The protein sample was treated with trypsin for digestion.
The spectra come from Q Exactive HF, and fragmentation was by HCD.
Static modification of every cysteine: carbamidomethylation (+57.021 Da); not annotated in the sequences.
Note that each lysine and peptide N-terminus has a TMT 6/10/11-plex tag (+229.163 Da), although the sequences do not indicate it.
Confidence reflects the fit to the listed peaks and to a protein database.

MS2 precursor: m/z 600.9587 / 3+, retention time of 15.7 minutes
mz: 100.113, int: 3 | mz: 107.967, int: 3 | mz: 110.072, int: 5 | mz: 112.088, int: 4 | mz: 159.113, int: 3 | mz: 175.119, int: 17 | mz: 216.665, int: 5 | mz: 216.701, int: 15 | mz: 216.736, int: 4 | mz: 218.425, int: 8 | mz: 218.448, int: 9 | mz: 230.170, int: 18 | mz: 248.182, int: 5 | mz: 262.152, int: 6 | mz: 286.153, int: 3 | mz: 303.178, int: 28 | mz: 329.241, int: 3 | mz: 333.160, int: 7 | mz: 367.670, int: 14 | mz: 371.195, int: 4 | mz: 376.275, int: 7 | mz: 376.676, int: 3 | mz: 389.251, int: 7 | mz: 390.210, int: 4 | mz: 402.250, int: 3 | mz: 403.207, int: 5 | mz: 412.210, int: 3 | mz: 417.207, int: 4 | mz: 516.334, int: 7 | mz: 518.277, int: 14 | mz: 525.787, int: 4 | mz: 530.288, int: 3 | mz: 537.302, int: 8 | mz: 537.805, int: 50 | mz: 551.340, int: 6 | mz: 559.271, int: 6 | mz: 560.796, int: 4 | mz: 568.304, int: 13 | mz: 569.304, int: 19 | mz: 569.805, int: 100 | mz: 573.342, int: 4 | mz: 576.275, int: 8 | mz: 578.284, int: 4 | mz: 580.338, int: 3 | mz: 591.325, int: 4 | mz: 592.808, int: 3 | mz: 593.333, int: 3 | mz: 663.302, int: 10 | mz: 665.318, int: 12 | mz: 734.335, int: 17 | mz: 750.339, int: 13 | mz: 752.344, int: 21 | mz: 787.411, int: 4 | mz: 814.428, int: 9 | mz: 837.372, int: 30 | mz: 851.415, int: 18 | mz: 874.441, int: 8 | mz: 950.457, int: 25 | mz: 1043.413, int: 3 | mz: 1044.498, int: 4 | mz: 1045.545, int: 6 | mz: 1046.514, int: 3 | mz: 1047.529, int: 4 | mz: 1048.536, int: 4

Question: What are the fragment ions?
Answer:
ion	m/z
y8	837.372
y2	303.178
y9	950.457
b6	752.344
b7	851.415
cleaved tag	230.170
y1	175.119
b6-H2O	734.335
b4	518.277
y7	750.339
b5	665.318
y6	663.302
y5	576.275
immonium R-NH3	112.088
b7-CH4SO	787.411
y2-NH3	286.153

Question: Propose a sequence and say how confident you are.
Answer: SGSGM(ox)SVISSSSADQR, confident, 99%

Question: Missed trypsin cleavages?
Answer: No missed cleavages.

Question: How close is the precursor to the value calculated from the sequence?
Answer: Using the theoretical m/z of 600.9580, one obtains an error of +1.1 ppm.